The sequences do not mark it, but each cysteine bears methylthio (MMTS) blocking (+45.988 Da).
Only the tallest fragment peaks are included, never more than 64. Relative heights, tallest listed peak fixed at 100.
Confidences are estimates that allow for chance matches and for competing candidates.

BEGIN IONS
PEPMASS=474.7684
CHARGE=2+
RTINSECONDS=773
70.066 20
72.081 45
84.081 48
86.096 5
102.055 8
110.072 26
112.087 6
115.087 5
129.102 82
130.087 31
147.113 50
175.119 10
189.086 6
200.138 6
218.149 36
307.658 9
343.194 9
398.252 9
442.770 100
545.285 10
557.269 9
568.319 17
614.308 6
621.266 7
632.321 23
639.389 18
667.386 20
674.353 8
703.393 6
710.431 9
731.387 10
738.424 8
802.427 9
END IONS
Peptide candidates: {"RVAAM[+15.9949]SVAK": 0.99}
Modifications: oxidation on M5
Formula: C39H73N13O12S
Matched intensity: 79%
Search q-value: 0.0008
Observed mass: 947.522 Da
Stretches of unproven order: R1-A4
Annotation:
147.113  y1
218.149  y2
398.252  b4
545.285  b5
632.321  b6
731.387  b7
802.427  b8
129.102  y1-H2O
130.087  y1-NH3
200.138  y2-H2O
568.319  b6-CH4SO
614.308  b6-H2O
307.658  b6-H2O^2
667.386  b7-CH4SO
738.424  b8-CH4SO
703.393  a7
442.770  p-CH4SO^2
72.081  imm V
84.081  imm K-NH3
112.087  imm R-NH3

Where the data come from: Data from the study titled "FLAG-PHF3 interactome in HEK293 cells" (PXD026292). Species: Homo sapiens. The study identifies PHF3 as a reader of the phosphorylated RNA polymerase II C-terminal domain and a regulator of transcription and mRNA stability. This dataset maps the PHF3 interactome: FLAG-tagged PHF3 was transiently expressed in HEK293T cells and immunoprecipitated with anti-FLAG beads, with empty-vector immunoprecipitations as controls, across several independent experiments. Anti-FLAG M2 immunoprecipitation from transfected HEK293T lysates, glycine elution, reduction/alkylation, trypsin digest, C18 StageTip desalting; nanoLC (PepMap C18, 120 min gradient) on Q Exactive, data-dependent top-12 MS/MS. Digestion enzyme: trypsin. How were the spectra acquired? On Q Exactive, using HCD.